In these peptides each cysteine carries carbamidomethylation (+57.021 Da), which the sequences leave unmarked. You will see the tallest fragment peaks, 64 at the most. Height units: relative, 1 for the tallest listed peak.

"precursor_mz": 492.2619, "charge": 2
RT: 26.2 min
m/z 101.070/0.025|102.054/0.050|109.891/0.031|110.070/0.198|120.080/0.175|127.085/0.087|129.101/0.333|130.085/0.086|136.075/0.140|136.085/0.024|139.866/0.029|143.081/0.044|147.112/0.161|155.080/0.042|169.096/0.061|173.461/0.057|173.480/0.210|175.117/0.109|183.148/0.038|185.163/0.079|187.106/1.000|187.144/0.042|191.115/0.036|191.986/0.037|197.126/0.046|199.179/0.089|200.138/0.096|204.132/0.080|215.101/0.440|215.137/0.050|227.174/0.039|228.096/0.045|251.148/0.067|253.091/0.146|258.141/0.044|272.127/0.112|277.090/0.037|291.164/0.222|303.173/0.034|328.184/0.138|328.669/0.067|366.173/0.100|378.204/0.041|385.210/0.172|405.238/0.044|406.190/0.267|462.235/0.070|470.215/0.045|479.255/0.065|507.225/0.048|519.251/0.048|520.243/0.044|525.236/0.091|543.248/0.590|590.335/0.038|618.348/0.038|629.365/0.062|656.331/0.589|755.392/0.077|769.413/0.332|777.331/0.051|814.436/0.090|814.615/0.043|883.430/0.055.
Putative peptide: DVIIHDSGK, probability 0.99
Modified residues: none
Molecular formula: C42H70N12O15
Explained peaks: 110.070 -> immonium H, 129.101 -> y1-H2O, 130.085 -> y1-NH3, 147.112 -> y1, 187.106 -> a2, 199.179 -> II-CO internal, 204.132 -> y2, 215.101 -> b2, 227.174 -> II internal, 251.148 -> IH internal, 253.091 -> HD internal, 272.127 -> y5++, 291.164 -> y3, 328.184 -> b3, 328.669 -> y6++, 366.173 -> IHD internal, 385.210 -> y7++, 406.190 -> y4, 479.255 -> IIHD internal, 525.236 -> y5-H2O, 543.248 -> y5, 656.331 -> y6, 769.413 -> y7

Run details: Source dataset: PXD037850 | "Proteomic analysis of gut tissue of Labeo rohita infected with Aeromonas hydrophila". Sample source (organism): Labeo rohita. Recorded for this sample: material: intestine tissue; treatment: vehicle (PBS injection); time: 48 hours post infection. Digested with trypsin. Spectra were recorded on Orbitrap Fusion using HCD fragmentation.